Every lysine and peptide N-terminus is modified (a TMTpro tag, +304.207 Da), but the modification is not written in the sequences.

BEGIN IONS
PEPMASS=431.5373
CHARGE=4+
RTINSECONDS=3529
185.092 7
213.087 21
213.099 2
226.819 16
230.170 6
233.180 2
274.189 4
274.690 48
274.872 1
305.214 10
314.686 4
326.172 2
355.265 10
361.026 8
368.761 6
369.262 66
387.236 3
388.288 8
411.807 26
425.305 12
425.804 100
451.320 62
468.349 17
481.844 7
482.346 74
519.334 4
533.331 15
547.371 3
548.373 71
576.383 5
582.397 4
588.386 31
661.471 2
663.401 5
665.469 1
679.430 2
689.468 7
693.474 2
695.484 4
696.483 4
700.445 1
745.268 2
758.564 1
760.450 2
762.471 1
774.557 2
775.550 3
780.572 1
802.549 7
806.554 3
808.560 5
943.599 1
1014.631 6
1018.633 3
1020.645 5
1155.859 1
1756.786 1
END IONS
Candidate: KILPDPK
Match probability: 99%
Other possibilities: none
Formula: C62[13C]21H142N12[15N]6O19; Precursor mass error: -1.4 ppm; Intensity explained: 68%; Cleavages seen: 6 of 6; Neutral mass: 1722.120 Da; Order not shown by the fragments: none
Assigned peaks:
451.320	y(1) +K
548.373	y(2) +P
274.690	y(2)²⁺
663.401	y(3) +D
760.450	y(4) +P
369.262	b(1)²⁺ +K
425.804	b(2)²⁺ +I
482.346	b(3)²⁺ +L
588.386	b(5)²⁺ +PD
185.092	int PD-CO
213.087	int PD
326.172	int LPD
305.214	cleaved tag

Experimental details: Proteolysis: trypsin. Instrument: Orbitrap Fusion Lumos.